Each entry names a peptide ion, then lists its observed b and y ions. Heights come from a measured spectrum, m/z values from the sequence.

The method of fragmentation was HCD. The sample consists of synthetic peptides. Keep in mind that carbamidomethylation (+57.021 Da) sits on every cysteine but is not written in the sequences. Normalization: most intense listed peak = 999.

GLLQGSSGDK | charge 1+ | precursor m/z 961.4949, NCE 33
147.113  80 <y1>;
171.113  70 <b2>;
262.140  80 <y2>;
284.197  180 <b3>;
319.161  180 <y3>;
406.193  460 <y4>;
412.255  40 <b4>;
469.277  50 <b5>;
493.225  390 <y5>;
550.247  999 <y6>;
556.309  40 <b6>;
678.305  310 <y7>;
791.389  390 <y8>;
815.389  40 <b9>;
904.473  30 <y9>

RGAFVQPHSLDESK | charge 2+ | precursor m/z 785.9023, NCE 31
147.113  150 <y1>;
234.145  360 <y2>;
363.187  210 <y3>;
447.241  160 <b8^2>;
478.214  290 <y4>;
490.757  330 <b9^2>;
531.304  250 <b5>;
547.299  110 <b10^2>;
591.298  190 <y5>;
604.812  679 <b11^2>;
659.362  999 <b6>;
669.333  759 <b12^2>;
678.330  450 <y6>;
712.849  490 <b13^2>;
815.389  270 <y7>;
893.474  440 <b8>;
912.442  679 <y8>;
980.506  150 <b9>;
1093.590  200 <b10>;
1208.617  320 <b11>;
1337.660  200 <b12>

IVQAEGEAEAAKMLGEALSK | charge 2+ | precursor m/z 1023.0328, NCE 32
147.113  200 <y1>;
213.160  480 <b2>;
234.145  629 <y2>;
341.218  999 <b3>;
347.229  360 <y3>;
412.255  470 <b4>;
418.266  440 <y4>;
541.298  230 <b5>;
547.309  70 <y5>;
598.320  80 <b6>;
599.309  40 <b12^2>;
604.330  609 <y6>;
659.855  50 <y13^2>;
717.414  320 <y7>;
727.362  290 <b7>;
752.887  270 <y15^2>;
798.399  210 <b8>;
817.409  180 <y16^2>;
848.455  549 <y8>;
852.927  470 <y17^2>;
916.957  739 <y18^2>;
927.442  140 <b9>;
966.491  220 <y19^2>;
976.550  320 <y9>;
998.479  130 <b10>;
1047.587  450 <y10>;
1069.516  80 <b11>;
1118.624  649 <y11>;
1247.666  500 <y12>;
1318.703  579 <y13>;
1328.651  60 <b13>;
1504.768  619 <y15>;
1633.810  210 <y16>;
1704.847  190 <y17>

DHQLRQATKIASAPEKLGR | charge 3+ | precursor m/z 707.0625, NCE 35
175.119  230 <y1>;
232.140  60 <y2>;
253.093  809 <b2>;
325.672  10 <b5^2>;
345.224  70 <y3>;
350.211  270 <y6^2>;
381.152  220 <b3>;
385.730  50 <y7^2>;
389.701  70 <b6^2>;
425.220  150 <b7^2>;
429.246  40 <y8^2>;
464.764  90 <y9^2>;
473.319  230 <y4>;
475.744  200 <b8^2>;
494.236  50 <b4>;
521.306  60 <y10^2>;
539.791  559 <b9^2>;
585.354  90 <y11^2>;
596.333  300 <b10^2>;
602.362  90 <y5>;
631.852  190 <b11^2>;
635.878  20 <y12^2>;
650.337  70 <b5>;
675.368  60 <b12^2>;
699.415  999 <y6>;
710.886  70 <b13^2>;
735.425  20 <y14^2>;
770.452  220 <y7>;
778.395  40 <b6>;
813.476  30 <y15^2>;
849.433  100 <b7>;
857.484  519 <y8>;
870.018  60 <y16^2>;
928.521  689 <y9>;
934.047  110 <y17^2>;
950.480  150 <b8>;
1041.605  230 <y10>;
1078.575  90 <b9>;
1169.700  30 <y11>

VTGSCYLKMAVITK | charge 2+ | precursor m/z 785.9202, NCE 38
147.113  589 <y1>;
201.123  350 <b2>;
248.160  999 <y2>;
345.177  140 <b4>;
361.245  270 <y3>;
460.313  120 <y4>;
505.208  60 <b5>;
531.350  130 <y5>;
613.835  50 <y10^2>;
657.351  50 <y11^2>;
662.391  190 <y6>;
668.271  60 <b6>;
685.862  50 <y12^2>;
781.355  90 <b7>;
790.486  190 <y7>;
903.570  170 <y8>;
909.450  100 <b8>;
1040.490  90 <b9>;
1111.527  300 <b10>;
1210.596  60 <b11>;
1226.664  60 <y10>;
1370.717  80 <y12>

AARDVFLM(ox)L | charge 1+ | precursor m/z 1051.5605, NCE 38
143.081  166 <b2>;
279.137  62 <y2>;
299.183  416 <b3>;
414.210  999 <b4>;
513.278  187 <b5>;
660.346  333 <b6>;
773.430  291 <b7>;
920.466  42 <b8>

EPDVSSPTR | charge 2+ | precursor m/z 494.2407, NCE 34
175.119  60 <y1>;
276.167  10 <y2>;
373.219  210 <y3>;
429.719  40 <y8^2>;
460.251  270 <y4>;
547.283  999 <y5>;
646.352  120 <y6>;
761.379  220 <y7>

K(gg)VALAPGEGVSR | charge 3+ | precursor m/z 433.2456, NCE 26
175.119  30 <y1>;
262.151  70 <y2>;
342.214  20 <b2>;
351.182  999 <y7^2>;
361.219  40 <y3>;
386.701  40 <y8^2>;
413.251  90 <b3>;
418.241  340 <y4>;
526.335  210 <b4>;
547.283  150 <y5>;
597.372  579 <b5>;
604.305  440 <y6>;
701.358  290 <y7>;
751.446  60 <b7>;
772.395  20 <y8>

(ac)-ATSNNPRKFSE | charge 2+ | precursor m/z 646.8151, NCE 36
148.060  220 <y1>;
215.103  519 <b2>;
235.092  370 <y2>;
302.135  100 <b3>;
382.161  40 <y3>;
382.208  70 <y6^2>;
416.178  20 <b4>;
439.230  120 <y7^2>;
510.256  120 <y4>;
529.773  110 <b9^2>;
530.221  30 <b5>;
539.767  230 <y9^2>;
573.289  80 <b10^2>;
590.291  300 <y10^2>;
666.357  100 <y5>;
763.410  999 <y6>;
783.374  60 <b7>;
877.453  390 <y7>;
911.469  160 <b8>;
991.496  390 <y8>;
1058.538  20 <b9>;
1078.528  440 <y9>;
1179.575  110 <y10>

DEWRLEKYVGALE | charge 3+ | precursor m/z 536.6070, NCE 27
148.060  999 <y1>;
245.077  100 <b2>;
261.145  210 <y2>;
431.156  10 <b3>;
560.775  30 <b8^2>;
587.257  70 <b4>;
589.332  10 <y10^2>;
610.309  40 <b9^2>;
638.820  60 <b10^2>;
651.335  20 <y6>;
674.338  410 <b11^2>;
682.372  220 <y11^2>;
700.341  60 <b5>;
730.880  270 <b12^2>;
829.384  270 <b6>;
957.479  50 <b7>;
1120.542  20 <b8>